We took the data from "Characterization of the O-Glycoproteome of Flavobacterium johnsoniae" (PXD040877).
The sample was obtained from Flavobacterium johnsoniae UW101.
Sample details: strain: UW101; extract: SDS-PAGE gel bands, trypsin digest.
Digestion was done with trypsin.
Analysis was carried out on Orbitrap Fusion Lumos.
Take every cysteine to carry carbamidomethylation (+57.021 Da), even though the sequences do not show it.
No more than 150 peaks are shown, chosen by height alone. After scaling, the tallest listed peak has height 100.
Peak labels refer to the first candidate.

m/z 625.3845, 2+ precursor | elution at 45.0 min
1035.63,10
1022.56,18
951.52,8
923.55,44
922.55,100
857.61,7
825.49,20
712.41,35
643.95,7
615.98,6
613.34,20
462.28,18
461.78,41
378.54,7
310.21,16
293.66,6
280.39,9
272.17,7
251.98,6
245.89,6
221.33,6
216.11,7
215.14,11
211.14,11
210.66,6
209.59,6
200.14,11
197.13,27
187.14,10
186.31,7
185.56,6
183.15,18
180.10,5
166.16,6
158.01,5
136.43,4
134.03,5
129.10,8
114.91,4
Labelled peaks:
mz,ion
183.15,int(LP-CO)
187.14,a2
197.13,b2-H2O
211.14,int(LP)
215.14,b2
272.17,y2
310.21,b3-H2O
461.78,y8^2
462.28,y8^2 iso1
613.34,y5
712.41,y6
825.49,y7
922.55,y8
923.55,y8 iso1
1035.63,y9
Proposed sequence: ITLPLVNNLPR
Est. probability: 99%
PTMs: none; Chemical formula: C57H100N16O15; Theoretical neutral mass: 1248.7554 Da; Precursor error: -0.8 ppm; Backbone bonds with an ion: 6 of 10; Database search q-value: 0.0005; Source protein: DUF502 domain-containing protein (Fjoh_1386, A5FK54); Location: 39-49; Protein's organism: Flavobacterium johnsoniae; Measured neutral mass: 1248.754 Da